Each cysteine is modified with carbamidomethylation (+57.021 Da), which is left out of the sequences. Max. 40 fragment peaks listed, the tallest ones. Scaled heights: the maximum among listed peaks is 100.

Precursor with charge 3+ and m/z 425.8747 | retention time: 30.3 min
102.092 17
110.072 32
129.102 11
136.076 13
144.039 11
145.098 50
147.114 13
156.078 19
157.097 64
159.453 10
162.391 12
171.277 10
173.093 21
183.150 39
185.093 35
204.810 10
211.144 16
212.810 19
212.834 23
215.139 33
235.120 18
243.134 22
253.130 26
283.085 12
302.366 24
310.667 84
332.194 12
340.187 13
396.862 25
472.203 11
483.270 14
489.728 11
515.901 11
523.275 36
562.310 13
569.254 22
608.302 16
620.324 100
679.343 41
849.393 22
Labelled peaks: 156.078 -> y_1+ +H; 253.130 -> y_2+ +P; 523.275 -> y_4+ +NR; 620.324 -> y_5+ +P; 310.667 -> y_5++; 849.393 -> y_7+ +ND; 489.728 -> y_8++ +E; 396.862 -> y_10+++ +PL; 185.093 -> b_2+ +SP; 235.120 -> y_2-H2O+; 157.097 -> a_2+; 183.150 -> int. PL-CO; 211.144 -> int. PL; 215.139 -> int. LE-CO; 243.134 -> int. LE; 340.187 -> int. PLE; 472.203 -> int. LEND; 569.254 -> int. PLEND; 110.072 -> H immonium
Leading candidate: SPLENDPNRPH
Match probability: 99%
Modifications: none
Elemental formula: C53H82N18O19
Theoretical neutral mass: 1274.6004 Da
Backbone bonds with an ion: 8 of 10
Cleavage: one end was not made by the enzyme
Order not shown by the fragments: N5-D6, N8-R9

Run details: Sample from Saccharomyces cerevisiae. Conditions of this sample: material: isolated mitochondria; extract: digitonin-solubilised protein complexes, blue native gel slice; fraction: gel slice 113. Peptides were produced with trypsin as the protease. Instrument: Orbitrap Exploris 480.